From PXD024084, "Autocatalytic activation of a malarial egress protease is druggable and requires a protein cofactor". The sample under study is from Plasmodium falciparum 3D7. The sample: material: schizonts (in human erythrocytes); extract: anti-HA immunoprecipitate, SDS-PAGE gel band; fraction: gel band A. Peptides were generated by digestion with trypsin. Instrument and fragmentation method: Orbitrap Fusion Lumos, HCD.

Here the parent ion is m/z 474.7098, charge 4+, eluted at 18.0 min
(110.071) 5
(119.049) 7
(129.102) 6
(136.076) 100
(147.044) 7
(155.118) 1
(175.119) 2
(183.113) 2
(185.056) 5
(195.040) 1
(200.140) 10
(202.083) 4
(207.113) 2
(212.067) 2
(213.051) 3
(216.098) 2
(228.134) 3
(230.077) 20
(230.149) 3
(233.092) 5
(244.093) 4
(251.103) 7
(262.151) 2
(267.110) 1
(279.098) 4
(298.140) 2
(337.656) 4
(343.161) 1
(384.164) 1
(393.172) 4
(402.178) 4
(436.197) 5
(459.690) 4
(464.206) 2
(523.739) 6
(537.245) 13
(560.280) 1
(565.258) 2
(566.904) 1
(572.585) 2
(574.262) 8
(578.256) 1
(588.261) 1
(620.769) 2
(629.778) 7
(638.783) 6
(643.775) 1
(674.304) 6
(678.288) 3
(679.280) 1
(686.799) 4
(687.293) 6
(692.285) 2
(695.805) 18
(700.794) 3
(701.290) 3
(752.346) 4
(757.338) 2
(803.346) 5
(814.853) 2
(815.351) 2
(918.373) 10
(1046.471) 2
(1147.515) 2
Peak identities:
| m/z | ion |
|---|---|
| 175.12 | y1 +R |
| 262.15 | y2 +S |
| 436.20 | y3 +C(pam) |
| 537.25 | y4 +T |
| 674.30 | y5 +H |
| 337.66 | y5++ |
| 803.35 | y6 +E |
| 402.18 | y6++ |
| 918.37 | y7 +D |
| 459.69 | y7++ |
| 1046.47 | y8 +K |
| 523.74 | y8++ |
| 1147.52 | y9 +T |
| 574.26 | y9++ |
| 638.78 | y10++ +E |
| 695.81 | y11++ +N |
| 464.21 | y11+++ |
| 752.35 | y12++ +I |
| 578.26 | y14+++ +DN |
| 279.10 | b2 +YD |
| 393.17 | y6-H2O++ |
| 565.26 | y9-H2O++ |
| 629.78 | y10-H2O++ |
| 686.80 | y11-H2O++ |
| 687.29 | y11-NH3++ |
| 251.10 | a2 |
| 200.14 | int(NI-CO) |
| 202.08 | int(DN-CO) |
| 216.10 | int(NE-CO) |
| 228.13 | int(NI) |
| 230.08 | int(DN) |
| 230.15 | int(TK) |
| 244.09 | int(NE) |
| 267.11 | int(EH) |
| 343.16 | int(DNI) |
| 110.07 | imm(H) |
| 136.08 | imm(Y) |
Top candidate: YDNINETKDEHTC(pam)SR
Estimated confidence: 0.90
Competing matches: nothing close
Monoisotopic mass: 1894.8116 Da | Mass error: -0.8 ppm | Intensity explained: 81% | Cleavages seen: 14 of 14 | Taxon: Plasmodium falciparum | Observed mass: 1894.810 Da